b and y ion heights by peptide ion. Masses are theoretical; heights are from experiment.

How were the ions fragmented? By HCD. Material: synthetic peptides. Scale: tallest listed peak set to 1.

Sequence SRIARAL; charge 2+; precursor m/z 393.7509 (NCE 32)
Ion at 132.102, int. 0.210 = y1
Ion at 203.139, int. 0.120 = y2
Ion at 244.140, int. 0.150 = b2
Ion at 292.685, int. 0.360 = b5²⁺
Ion at 328.204, int. 0.090 = b6²⁺
Ion at 350.235, int. 0.070 = y6²⁺
Ion at 357.224, int. 0.080 = b3
Ion at 359.240, int. 0.080 = y3
Ion at 428.262, int. 0.190 = b4
Ion at 430.277, int. 0.630 = y4
Ion at 543.361, int. 1.000 = y5

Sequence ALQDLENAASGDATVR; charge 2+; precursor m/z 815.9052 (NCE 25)
Ion at 175.119, int. 0.120 = y1
Ion at 185.128, int. 0.140 = b2
Ion at 274.187, int. 0.090 = y2
Ion at 313.187, int. 0.200 = b3
Ion at 375.235, int. 0.130 = y3
Ion at 428.214, int. 0.390 = b4
Ion at 446.272, int. 0.190 = y4
Ion at 541.298, int. 0.280 = b5
Ion at 561.299, int. 0.070 = y5
Ion at 618.321, int. 0.400 = y6
Ion at 670.341, int. 0.240 = b6
Ion at 705.353, int. 0.820 = y7
Ion at 723.845, int. 0.400 = y14²⁺
Ion at 776.390, int. 1.000 = y8
Ion at 780.387, int. 0.050 = y15²⁺
Ion at 784.384, int. 0.110 = b7
Ion at 847.427, int. 0.480 = y9
Ion at 855.421, int. 0.310 = b8
Ion at 926.458, int. 0.130 = b9
Ion at 961.470, int. 0.810 = y10
Ion at 1013.490, int. 0.050 = b10
Ion at 1090.512, int. 0.730 = y11
Ion at 1185.538, int. 0.020 = b12
Ion at 1203.596, int. 0.180 = y12
Ion at 1256.575, int. 0.020 = b13
Ion at 1318.623, int. 0.340 = y13
Ion at 1357.623, int. 0.010 = b14
Ion at 1446.682, int. 0.040 = y14
Ion at 1456.691, int. 0.010 = b15

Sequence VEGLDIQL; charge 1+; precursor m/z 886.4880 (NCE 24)
Ion at 229.118, int. 0.030 = b2
Ion at 260.160, int. 0.140 = y2
Ion at 286.140, int. 0.050 = b3
Ion at 373.245, int. 0.060 = y3
Ion at 399.224, int. 0.070 = b4
Ion at 488.271, int. 0.060 = y4
Ion at 514.251, int. 0.340 = b5
Ion at 627.335, int. 0.550 = b6
Ion at 658.377, int. 0.090 = y6
Ion at 755.393, int. 1.000 = b7

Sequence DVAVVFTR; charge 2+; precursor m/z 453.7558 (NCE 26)
Ion at 175.119, int. 0.020 = y1
Ion at 215.103, int. 0.440 = b2
Ion at 261.655, int. 0.020 = y4²⁺
Ion at 276.167, int. 0.030 = y2
Ion at 286.140, int. 0.350 = b3
Ion at 346.708, int. 0.010 = y6²⁺
Ion at 385.208, int. 0.100 = b4
Ion at 423.235, int. 0.180 = y3
Ion at 484.277, int. 0.010 = b5
Ion at 522.303, int. 0.590 = y4
Ion at 621.372, int. 0.370 = y5
Ion at 692.409, int. 1.000 = y6

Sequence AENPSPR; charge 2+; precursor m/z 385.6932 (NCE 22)
Ion at 175.119, int. 0.040 = y1
Ion at 201.087, int. 0.510 = b2
Ion at 228.632, int. 0.120 = y4²⁺
Ion at 272.172, int. 0.050 = y2
Ion at 285.653, int. 0.310 = y5²⁺
Ion at 315.130, int. 0.150 = b3
Ion at 350.175, int. 0.010 = y6²⁺
Ion at 359.204, int. 0.060 = y3
Ion at 456.257, int. 1.000 = y4
Ion at 570.299, int. 0.860 = y5
Ion at 699.342, int. 0.010 = y6

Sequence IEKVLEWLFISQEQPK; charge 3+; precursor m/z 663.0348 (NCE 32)
Ion at 147.113, int. 0.060 = y1
Ion at 243.134, int. 0.080 = b2
Ion at 244.166, int. 0.280 = y2
Ion at 358.682, int. 0.020 = y6²⁺
Ion at 371.229, int. 0.020 = b3
Ion at 372.224, int. 0.070 = y3
Ion at 415.224, int. 0.020 = y7²⁺
Ion at 449.755, int. 0.060 = b7²⁺
Ion at 470.297, int. 0.090 = b4
Ion at 501.267, int. 0.120 = y4
Ion at 506.297, int. 0.030 = b8²⁺
Ion at 583.381, int. 0.060 = b5
Ion at 629.325, int. 0.160 = y5
Ion at 712.424, int. 0.120 = b6
Ion at 716.357, int. 1.000 = y6
Ion at 829.441, int. 0.570 = y7
Ion at 898.503, int. 0.300 = b7
Ion at 976.510, int. 0.590 = y8
Ion at 1011.587, int. 0.290 = b8
Ion at 1089.594, int. 0.070 = y9
Ion at 1158.656, int. 0.180 = b9

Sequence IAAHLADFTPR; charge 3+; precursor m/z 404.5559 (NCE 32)
Ion at 136.589, int. 0.010 = y2²⁺
Ion at 175.119, int. 0.160 = y1
Ion at 185.128, int. 0.080 = b2
Ion at 272.172, int. 0.400 = y2
Ion at 373.219, int. 0.160 = y3
Ion at 393.224, int. 0.330 = b4
Ion at 478.751, int. 0.480 = y8²⁺
Ion at 506.309, int. 0.050 = b5
Ion at 514.270, int. 0.070 = y9²⁺
Ion at 520.288, int. 0.710 = y4
Ion at 549.788, int. 0.120 = y10²⁺
Ion at 577.346, int. 0.010 = b6
Ion at 635.315, int. 0.360 = y5
Ion at 692.373, int. 0.080 = b7
Ion at 706.352, int. 1.000 = y6
Ion at 819.436, int. 0.810 = y7
Ion at 956.495, int. 0.040 = y8

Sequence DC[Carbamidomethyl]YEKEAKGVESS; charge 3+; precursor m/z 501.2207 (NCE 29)
Ion at 106.050, int. 1.000 = y1
Ion at 193.082, int. 0.570 = y2
Ion at 276.065, int. 0.790 = b2
Ion at 322.124, int. 0.010 = y3
Ion at 413.158, int. 0.020 = b6²⁺
Ion at 439.128, int. 0.120 = b3
Ion at 467.746, int. 0.040 = y9²⁺
Ion at 512.724, int. 0.020 = b8²⁺
Ion at 541.235, int. 0.070 = b9²⁺
Ion at 568.171, int. 0.090 = b4
Ion at 590.769, int. 0.130 = b10²⁺
Ion at 606.309, int. 0.030 = y6
Ion at 613.799, int. 0.250 = y11²⁺
Ion at 655.290, int. 0.310 = b11²⁺
Ion at 677.346, int. 0.040 = y7
Ion at 693.814, int. 0.020 = y12²⁺
Ion at 696.266, int. 0.020 = b5
Ion at 698.806, int. 0.200 = b12²⁺
Ion at 806.389, int. 0.030 = y8
Ion at 825.308, int. 0.080 = b6
Ion at 896.345, int. 0.140 = b7
Ion at 1024.440, int. 0.030 = b8
Ion at 1081.462, int. 0.010 = b9

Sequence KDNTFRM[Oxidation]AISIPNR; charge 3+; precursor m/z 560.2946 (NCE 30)
Ion at 175.119, int. 0.312 = y1
Ion at 244.129, int. 0.062 = b2
Ion at 386.215, int. 0.375 = y3
Ion at 490.735, int. 0.062 = b8²⁺
Ion at 499.299, int. 0.062 = y4
Ion at 547.277, int. 0.125 = b9²⁺
Ion at 586.331, int. 0.562 = y5
Ion at 590.793, int. 0.125 = b10²⁺
Ion at 610.832, int. 0.125 = y10²⁺
Ion at 661.356, int. 0.125 = y11²⁺
Ion at 699.415, int. 0.125 = y6
Ion at 718.377, int. 0.500 = y12²⁺
Ion at 775.891, int. 1.000 = y13²⁺

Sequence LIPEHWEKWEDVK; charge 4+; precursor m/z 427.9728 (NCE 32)
Ion at 147.113, int. 0.670 = y1
Ion at 227.175, int. 0.160 = b2
Ion at 246.181, int. 1.000 = y2
Ion at 361.208, int. 0.090 = y3
Ion at 419.540, int. 0.030 = y9³⁺
Ion at 490.251, int. 0.120 = y4
Ion at 494.905, int. 0.080 = y11³⁺
Ion at 560.277, int. 0.040 = y8²⁺
Ion at 628.807, int. 0.160 = y9²⁺
Ion at 676.330, int. 0.250 = y5
Ion at 693.328, int. 0.080 = y10²⁺
Ion at 741.854, int. 0.030 = y11²⁺
Ion at 804.425, int. 0.110 = y6
Ion at 933.468, int. 0.120 = y7
Ion at 1119.547, int. 0.100 = y8

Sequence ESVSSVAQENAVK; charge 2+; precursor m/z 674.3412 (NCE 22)
Ion at 147.113, int. 0.160 = y1
Ion at 217.082, int. 0.090 = b2
Ion at 246.181, int. 0.060 = y2
Ion at 316.150, int. 0.110 = b3
Ion at 317.218, int. 0.050 = y3
Ion at 403.182, int. 0.120 = b4
Ion at 431.261, int. 0.080 = y4
Ion at 490.214, int. 0.040 = b5
Ion at 516.770, int. 0.100 = y10²⁺
Ion at 560.304, int. 0.170 = y5
Ion at 566.304, int. 0.140 = y11²⁺
Ion at 589.283, int. 0.090 = b6
Ion at 688.362, int. 0.310 = y6
Ion at 759.400, int. 1.000 = y7
Ion at 858.468, int. 0.320 = y8
Ion at 917.421, int. 0.040 = b9
Ion at 945.500, int. 0.360 = y9
Ion at 1032.532, int. 0.540 = y10
Ion at 1102.501, int. 0.040 = b11
Ion at 1131.600, int. 0.080 = y11
Ion at 1201.570, int. 0.070 = b12

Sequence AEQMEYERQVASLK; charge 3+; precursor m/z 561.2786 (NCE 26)
Ion at 147.113, int. 0.030 = y1
Ion at 201.087, int. 0.230 = b2
Ion at 329.146, int. 0.080 = b3
Ion at 347.229, int. 0.020 = y3
Ion at 401.251, int. 0.020 = y7²⁺
Ion at 418.266, int. 0.030 = y4
Ion at 465.772, int. 0.050 = y8²⁺
Ion at 547.304, int. 0.140 = y9²⁺
Ion at 611.825, int. 0.260 = y10²⁺
Ion at 677.345, int. 0.580 = y11²⁺
Ion at 741.375, int. 1.000 = y12²⁺
Ion at 805.896, int. 0.090 = y13²⁺

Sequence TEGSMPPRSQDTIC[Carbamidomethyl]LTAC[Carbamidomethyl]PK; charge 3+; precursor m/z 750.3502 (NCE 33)
Ion at 147.113, int. 0.164 = y1
Ion at 231.098, int. 0.508 = b2
Ion at 244.166, int. 0.508 = y2
Ion at 288.119, int. 0.131 = b3
Ion at 375.151, int. 0.131 = b4
Ion at 404.196, int. 0.229 = y3
Ion at 475.233, int. 0.066 = y4
Ion at 576.281, int. 0.148 = y5
Ion at 689.365, int. 0.148 = y6
Ion at 823.903, int. 0.066 = y14²⁺
Ion at 849.396, int. 0.246 = y7
Ion at 872.429, int. 1.000 = y15²⁺
Ion at 937.950, int. 0.131 = y16²⁺
Ion at 981.466, int. 0.131 = y17²⁺
Ion at 1009.976, int. 0.558 = y18²⁺

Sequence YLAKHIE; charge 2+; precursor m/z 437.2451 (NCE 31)
Ion at 148.060, int. 0.170 = y1
Ion at 261.145, int. 0.200 = y2
Ion at 277.155, int. 0.250 = b2
Ion at 299.171, int. 0.040 = y5²⁺
Ion at 307.176, int. 0.030 = b5²⁺
Ion at 348.192, int. 0.040 = b3
Ion at 355.713, int. 0.220 = y6²⁺
Ion at 363.719, int. 0.030 = b6²⁺
Ion at 398.203, int. 0.990 = y3
Ion at 476.287, int. 0.050 = b4
Ion at 526.298, int. 0.210 = y4
Ion at 597.336, int. 1.000 = y5
Ion at 613.346, int. 0.100 = b5
Ion at 710.420, int. 0.380 = y6
Ion at 726.430, int. 0.030 = b6